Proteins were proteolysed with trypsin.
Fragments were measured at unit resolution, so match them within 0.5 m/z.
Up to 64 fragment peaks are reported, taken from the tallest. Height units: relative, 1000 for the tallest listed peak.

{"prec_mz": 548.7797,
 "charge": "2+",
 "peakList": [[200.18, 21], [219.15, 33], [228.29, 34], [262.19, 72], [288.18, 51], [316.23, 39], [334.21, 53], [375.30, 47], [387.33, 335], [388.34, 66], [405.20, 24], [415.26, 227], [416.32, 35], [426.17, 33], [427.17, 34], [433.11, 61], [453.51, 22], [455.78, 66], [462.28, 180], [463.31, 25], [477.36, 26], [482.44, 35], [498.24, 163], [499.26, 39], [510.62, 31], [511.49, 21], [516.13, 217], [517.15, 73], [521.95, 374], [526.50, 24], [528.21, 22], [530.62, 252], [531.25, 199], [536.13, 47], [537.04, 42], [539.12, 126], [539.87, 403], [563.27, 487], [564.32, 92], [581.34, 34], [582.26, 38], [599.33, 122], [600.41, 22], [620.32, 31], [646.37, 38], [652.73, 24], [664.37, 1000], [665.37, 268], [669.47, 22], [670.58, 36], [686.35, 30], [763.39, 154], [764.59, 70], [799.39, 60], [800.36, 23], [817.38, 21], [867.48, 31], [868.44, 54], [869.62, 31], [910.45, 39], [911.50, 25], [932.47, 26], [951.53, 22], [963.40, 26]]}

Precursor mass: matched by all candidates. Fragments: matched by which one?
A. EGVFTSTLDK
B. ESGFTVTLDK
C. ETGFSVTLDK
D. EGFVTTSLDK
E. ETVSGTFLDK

D fits best. Matches among the b and y ions: 7 for A, 4 for B, 5 for C, 10 for D and 3 for E.

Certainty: 0.99
Assignments: 262.19 = y2 | 316.23 = b3-H2O | 334.21 = b3 | 375.30 = y3 | 405.20 = a4 | 415.26 = b4-H2O | 416.32 = b4-H2O iso1 | 455.78 = y8^2+ | 462.28 = y4 | 463.31 = y4 iso1 | 516.13 = b5-H2O | 517.15 = b5-H2O iso1 | 539.87 = precursor-H2O^2+ | 563.27 = y5 | 564.32 = y5 iso1 | 646.37 = y6-H2O | 664.37 = y6 | 665.37 = y6 iso1 | 763.39 = y7 | 764.59 = y7 iso1 | 817.38 = b8-H2O | 910.45 = y8 | 911.50 = y8 iso1 | 932.47 = b9-H2O